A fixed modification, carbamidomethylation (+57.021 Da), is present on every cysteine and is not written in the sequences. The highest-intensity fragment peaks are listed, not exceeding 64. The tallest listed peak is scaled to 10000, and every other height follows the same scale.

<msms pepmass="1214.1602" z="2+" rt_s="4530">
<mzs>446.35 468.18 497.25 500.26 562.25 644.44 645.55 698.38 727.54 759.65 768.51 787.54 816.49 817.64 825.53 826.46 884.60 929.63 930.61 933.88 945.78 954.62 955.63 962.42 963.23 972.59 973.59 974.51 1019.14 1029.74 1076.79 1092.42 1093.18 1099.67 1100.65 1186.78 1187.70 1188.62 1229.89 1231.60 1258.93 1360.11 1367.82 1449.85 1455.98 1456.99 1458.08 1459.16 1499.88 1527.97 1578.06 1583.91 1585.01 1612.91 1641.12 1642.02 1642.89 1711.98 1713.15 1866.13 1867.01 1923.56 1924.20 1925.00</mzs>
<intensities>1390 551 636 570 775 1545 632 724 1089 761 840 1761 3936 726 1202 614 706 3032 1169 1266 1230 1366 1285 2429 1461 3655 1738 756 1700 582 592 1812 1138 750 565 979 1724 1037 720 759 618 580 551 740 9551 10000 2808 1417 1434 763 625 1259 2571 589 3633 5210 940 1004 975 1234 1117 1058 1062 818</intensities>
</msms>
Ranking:
1) LMFLGPGAGGAPTASAVLGDVVTVAR, 99%
Mods: none | Molecular formula: C108H179N29O32S | Precursor error: +2.8 ppm | Share of listed intensity explained: 59% | Bond coverage: 13 of 25 | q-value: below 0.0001 | Observed mass: 2426.306 Da | Order not fixed by the main ion series: L1-M2, F3-L4, P6-G7, G10-A11, P12-A14, A16-V17, G19-D20, T23-R26
Identified fragments:
  446.35 y4
  562.25 b5
  644.44 y6
  645.55 y6 isotope
  698.38 b7-H2O
  787.54 b8
  816.49 y8
  817.64 y8 isotope
  929.63 y9
  930.61 y9 isotope
  933.88 y21^2+
  954.62 b11-H2O
  962.42 y22^2+
  972.59 b11
  973.59 b11 isotope
  1092.42 y24^2+
  1099.67 y11
  1100.65 y11 isotope
  1186.78 y12
  1455.98 y15
  1456.99 y15 isotope
  1583.91 y17
  1641.12 y18
  1711.98 y19
  1713.15 y19 isotope
  1866.13 y21
  1867.01 y21 isotope

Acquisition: The specimen is from Cutibacterium granulosum DSM 20700. Digested with trypsin. Fragment spectra were generated by CID and measured on Orbitrap Fusion Lumos. Expect fragment mass errors of up to 0.5 m/z.